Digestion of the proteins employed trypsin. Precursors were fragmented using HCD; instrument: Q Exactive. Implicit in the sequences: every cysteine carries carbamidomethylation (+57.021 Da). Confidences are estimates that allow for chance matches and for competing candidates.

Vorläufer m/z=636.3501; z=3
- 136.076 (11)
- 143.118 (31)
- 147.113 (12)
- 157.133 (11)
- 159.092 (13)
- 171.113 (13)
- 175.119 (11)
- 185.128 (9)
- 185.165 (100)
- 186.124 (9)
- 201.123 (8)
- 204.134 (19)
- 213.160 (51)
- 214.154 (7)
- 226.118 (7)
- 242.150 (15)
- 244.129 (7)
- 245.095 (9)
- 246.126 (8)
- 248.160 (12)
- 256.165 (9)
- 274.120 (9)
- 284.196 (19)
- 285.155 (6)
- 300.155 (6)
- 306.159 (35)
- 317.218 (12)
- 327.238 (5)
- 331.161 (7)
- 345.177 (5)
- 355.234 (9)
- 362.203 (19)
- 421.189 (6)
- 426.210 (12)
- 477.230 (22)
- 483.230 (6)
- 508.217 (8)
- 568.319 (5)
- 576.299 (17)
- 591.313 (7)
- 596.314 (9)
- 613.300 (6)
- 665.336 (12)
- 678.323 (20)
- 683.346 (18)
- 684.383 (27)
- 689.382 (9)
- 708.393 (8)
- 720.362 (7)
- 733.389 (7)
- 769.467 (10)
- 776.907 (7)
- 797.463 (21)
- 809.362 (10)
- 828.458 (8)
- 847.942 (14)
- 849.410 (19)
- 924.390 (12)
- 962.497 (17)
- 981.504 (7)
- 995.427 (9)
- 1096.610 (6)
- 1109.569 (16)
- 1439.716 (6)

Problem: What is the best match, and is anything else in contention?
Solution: IVAAISDKFICIVDNTK
Chance of being right: 0.99

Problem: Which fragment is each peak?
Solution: 147.113: y1; 248.160: y2; 362.203: y3; 477.230: y4; 576.299: y5; 689.382: y6; 849.410: y7; 962.497: y8; 1109.569: y9; 1439.716: y12; 720.362: y12^2+; 776.907: y13^2+; 847.942: y15^2+; 213.160: b2; 284.196: b3; 355.234: b4; 345.177: y3-NH3; 185.165: a2; 327.238: a4; 143.118: int. VA-CO; 157.133: int. AI-CO; 171.113: int. VA; 185.128: int. AI; 201.123: int. IS; 242.150: int. VAA; 244.129: int. DK; 246.126: int. IC-CO; 256.165: int. AAI; 274.120: int. IC; 331.161: int. SDK
Apparently also in the isolation window: RVGVGSQILADMGISDMR/3 at m/z 635.66, with 175.119: y1; 306.159: y2; 421.189: y3; 508.217: y4; 678.323: y6; 684.383: b7; 797.463: b8; 809.362: y7; 924.390: y8; 995.427: y9; 1096.610: b11